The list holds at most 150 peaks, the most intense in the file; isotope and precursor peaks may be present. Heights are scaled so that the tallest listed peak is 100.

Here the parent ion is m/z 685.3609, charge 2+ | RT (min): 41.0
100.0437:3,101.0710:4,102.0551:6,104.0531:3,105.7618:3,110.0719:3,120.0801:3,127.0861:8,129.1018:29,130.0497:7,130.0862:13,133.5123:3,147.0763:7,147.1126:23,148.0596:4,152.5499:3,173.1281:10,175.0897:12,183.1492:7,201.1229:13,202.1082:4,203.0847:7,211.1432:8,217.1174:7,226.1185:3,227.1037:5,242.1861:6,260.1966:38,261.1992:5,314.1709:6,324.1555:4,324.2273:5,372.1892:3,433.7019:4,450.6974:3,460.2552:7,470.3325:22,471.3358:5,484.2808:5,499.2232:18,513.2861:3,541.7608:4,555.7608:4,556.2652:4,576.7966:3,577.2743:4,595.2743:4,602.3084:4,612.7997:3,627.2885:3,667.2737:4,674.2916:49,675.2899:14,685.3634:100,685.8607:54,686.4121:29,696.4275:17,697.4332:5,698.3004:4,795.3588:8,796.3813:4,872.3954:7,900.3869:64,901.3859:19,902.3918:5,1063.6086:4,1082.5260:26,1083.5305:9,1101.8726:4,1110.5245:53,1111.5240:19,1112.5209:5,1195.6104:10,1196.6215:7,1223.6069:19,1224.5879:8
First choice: AMAERDPEPILK
Posterior probability: 0.99
Modifications: none
Precursor error: +0.1 ppm
Explained intensity: 78%
Backbone bonds with an ion: 7 of 11
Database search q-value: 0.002
From protein: Dihydropteroate synthase (GXM18_01145, A0ABX6J5X4)
Taxon: Blautia producta
Order taken from the database: A1-M2, A3-E4, R5-D6, P7-E8
Labelled peaks: {"147.11": "y1", "260.20": "y2", "470.33": "y4", "696.43": "y6", "484.28": "y8++", "203.08": "b2", "674.29": "b6", "900.39": "b8", "450.70": "b8++", "499.22": "b9++", "1110.52": "b10", "555.76": "b10++", "1223.61": "b11", "129.10": "y1-H2O", "130.09": "y1-NH3", "242.19": "y2-H2O", "175.09": "a2", "872.40": "a8", "1082.53": "a10", "1195.61": "a11", "685.36": "prec++", "183.15": "internal PI-CO", "211.14": "internal PI", "227.10": "internal PE", "324.16": "internal PEP", "324.23": "internal PIL", "102.06": "immonium E", "104.05": "immonium M", "261.20": "y2 isotope", "471.34": "y4 isotope", "556.27": "b10++ isotope", "675.29": "b6 isotope", "685.86": "prec++ isotope", "697.43": "y6 isotope", "901.39": "b8 isotope", "902.39": "b8 2nd isotope", "1083.53": "a10 isotope", "1111.52": "b10 isotope", "1112.52": "b10 2nd isotope", "1196.62": "a11 isotope"}

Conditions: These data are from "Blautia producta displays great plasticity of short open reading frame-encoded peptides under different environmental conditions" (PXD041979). Origin (species): Blautia producta ATCC 27340 = DSM 2950. These conditions combined YCFA or BHI medium, different pH values and supplements (yeast extract, short-chain fatty acids or LPS). Full proteomes and low-molecular-weight fractions (after acidic or basic depletion of large proteins) were analysed by bottom-up proteomics, and two conditions were also analysed by top-down proteomics. Cells were lysed by freeze-thaw in guanidine buffer. Large proteins were depleted by ACN precipitation with NaCl/TFA (acidic) or TEAB (basic). Samples were trypsin-digested for bottom-up C18 nanoLC-MS/MS (Q Exactive Plus, DDA HCD) or run intact by top-down C4 LC-FAIMS-MS/MS (Orbitrap Fusion Lumos). Recorded for this sample: strain: DSM 2950; genome: CP039126; material: cells; time: exponential phase; medium: YCFA; extract: low-molecular-weight fraction, basic depletion (ACN/TEAB). The sample was digested using trypsin. Peptides were fragmented with HCD.